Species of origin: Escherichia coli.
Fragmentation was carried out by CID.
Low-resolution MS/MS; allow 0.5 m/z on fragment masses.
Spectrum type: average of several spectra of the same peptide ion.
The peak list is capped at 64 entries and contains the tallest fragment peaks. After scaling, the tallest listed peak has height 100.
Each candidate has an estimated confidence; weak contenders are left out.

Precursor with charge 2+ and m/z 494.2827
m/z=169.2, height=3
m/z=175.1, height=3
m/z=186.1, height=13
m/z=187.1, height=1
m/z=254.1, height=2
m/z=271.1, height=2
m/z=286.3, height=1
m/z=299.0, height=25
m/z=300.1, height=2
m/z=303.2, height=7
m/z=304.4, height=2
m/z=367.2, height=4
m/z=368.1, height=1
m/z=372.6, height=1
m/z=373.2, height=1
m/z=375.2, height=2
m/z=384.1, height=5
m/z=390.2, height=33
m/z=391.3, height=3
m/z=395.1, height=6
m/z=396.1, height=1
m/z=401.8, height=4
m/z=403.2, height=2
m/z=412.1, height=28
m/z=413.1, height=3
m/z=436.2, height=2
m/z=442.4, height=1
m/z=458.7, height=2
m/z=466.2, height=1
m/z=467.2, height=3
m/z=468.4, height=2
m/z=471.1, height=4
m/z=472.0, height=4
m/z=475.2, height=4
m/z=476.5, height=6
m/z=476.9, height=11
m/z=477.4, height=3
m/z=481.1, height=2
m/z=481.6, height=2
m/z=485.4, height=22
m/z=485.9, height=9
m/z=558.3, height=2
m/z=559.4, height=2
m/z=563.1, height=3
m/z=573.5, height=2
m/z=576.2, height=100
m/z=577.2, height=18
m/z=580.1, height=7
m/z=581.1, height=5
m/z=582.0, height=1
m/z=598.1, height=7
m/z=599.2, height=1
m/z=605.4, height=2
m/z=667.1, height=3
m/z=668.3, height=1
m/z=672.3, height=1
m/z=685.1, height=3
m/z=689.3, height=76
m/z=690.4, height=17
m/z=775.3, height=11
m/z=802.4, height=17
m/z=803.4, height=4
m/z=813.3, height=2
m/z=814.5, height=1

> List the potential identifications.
{"ANIISVSQR": "high"}

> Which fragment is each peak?
* 576.2 = y5
* 689.3 = y6
* 390.2 = y3
* 412.1 = b4
* 299.0 = b3
* 485.4 = prec-H2O(2+)
* 577.2 = y5 M+1
* 802.4 = y7
* 690.4 = y6 M+1
* 186.1 = b2
* 598.1 = b6
* 303.2 = y2
* 395.1 = b4-NH3
* 401.8 = y7(2+)
* 803.4 = y7 M+1
* 391.3 = y3 M+1
* 413.1 = b4 M+1
* 175.1 = y1
* 813.3 = b8
* 481.1 = b5-H2O
* 271.1 = a3
* 599.2 = b6 M+1
* 396.1 = b4-NH3 M+1